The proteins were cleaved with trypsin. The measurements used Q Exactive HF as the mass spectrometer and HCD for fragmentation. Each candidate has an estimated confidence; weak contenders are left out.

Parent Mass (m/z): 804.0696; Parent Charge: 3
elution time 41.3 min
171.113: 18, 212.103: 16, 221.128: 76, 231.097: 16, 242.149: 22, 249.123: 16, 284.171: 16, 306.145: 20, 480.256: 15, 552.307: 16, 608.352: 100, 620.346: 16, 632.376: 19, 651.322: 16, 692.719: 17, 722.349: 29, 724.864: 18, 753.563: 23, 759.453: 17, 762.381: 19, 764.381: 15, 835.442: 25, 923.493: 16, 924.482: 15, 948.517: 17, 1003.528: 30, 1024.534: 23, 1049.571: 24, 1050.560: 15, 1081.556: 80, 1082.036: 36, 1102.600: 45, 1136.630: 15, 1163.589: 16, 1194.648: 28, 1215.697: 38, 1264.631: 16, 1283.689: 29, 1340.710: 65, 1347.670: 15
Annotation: 480.256 (y4) | 651.322 (y6 +GN) | 722.349 (y7 +A) | 835.442 (y8 +L) | 948.517 (y9 +L) | 1049.571 (y10 +T) | 1340.710 (y12 +PH[+57.0215])
Likeliest peptide: AFGASAEADHLPH[+57.0215]TLLAGNAFSR (20%); else [+57.0215]-AFGASAEADHLPHTLLAGNAFSR (10%); else AFGASAEADH[+57.0215]LPHTLLAGNAFSR (5%); else something else (65%)
These differ only in where the modification sits.
Precursor neutral mass: 2409.187 Da